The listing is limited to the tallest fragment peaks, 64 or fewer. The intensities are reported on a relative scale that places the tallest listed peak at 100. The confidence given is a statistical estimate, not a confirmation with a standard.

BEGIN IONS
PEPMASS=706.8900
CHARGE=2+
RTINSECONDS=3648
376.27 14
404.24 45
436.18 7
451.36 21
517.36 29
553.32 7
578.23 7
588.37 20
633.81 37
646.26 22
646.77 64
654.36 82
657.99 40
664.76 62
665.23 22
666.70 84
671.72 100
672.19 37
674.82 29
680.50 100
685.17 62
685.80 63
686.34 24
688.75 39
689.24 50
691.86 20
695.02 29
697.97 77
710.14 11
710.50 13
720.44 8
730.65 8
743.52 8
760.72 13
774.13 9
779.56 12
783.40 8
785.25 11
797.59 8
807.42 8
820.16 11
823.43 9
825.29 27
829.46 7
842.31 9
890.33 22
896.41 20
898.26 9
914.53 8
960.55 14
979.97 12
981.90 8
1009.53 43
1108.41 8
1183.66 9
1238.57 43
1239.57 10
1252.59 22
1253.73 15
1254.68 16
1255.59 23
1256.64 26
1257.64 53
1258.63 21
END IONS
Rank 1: [TMTpro]-VIADASVYDR - 0.99
PTMs: a TMTpro tag on the N-terminus; Monoisotopic mass: 1411.7632 Da; Precursor mass error: +1.6 ppm; Bonds covered: 5 of 9; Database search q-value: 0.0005; Observed mass: 1411.765 Da
Ions assigned: y7 825.29 | y8 896.41 | y9 1009.53 | b1 404.24 | b2 517.36 | b3 588.37 | b7 960.55 | b9 1238.57 | y3-NH3 436.18 | a1 376.27 | precursor-H2O^2 697.97 | b9 iso1 1239.57

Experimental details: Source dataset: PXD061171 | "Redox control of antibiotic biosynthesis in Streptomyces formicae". organism=Streptomyces formicae. Experimental condition: material: whole-cell biomass; medium: SFM agar; time: 5 days growth. Digestion enzyme: trypsin. The measurements used Orbitrap Eclipse as the mass spectrometer and CID for fragmentation. Fragments were measured at unit resolution, so match them within 0.5 m/z.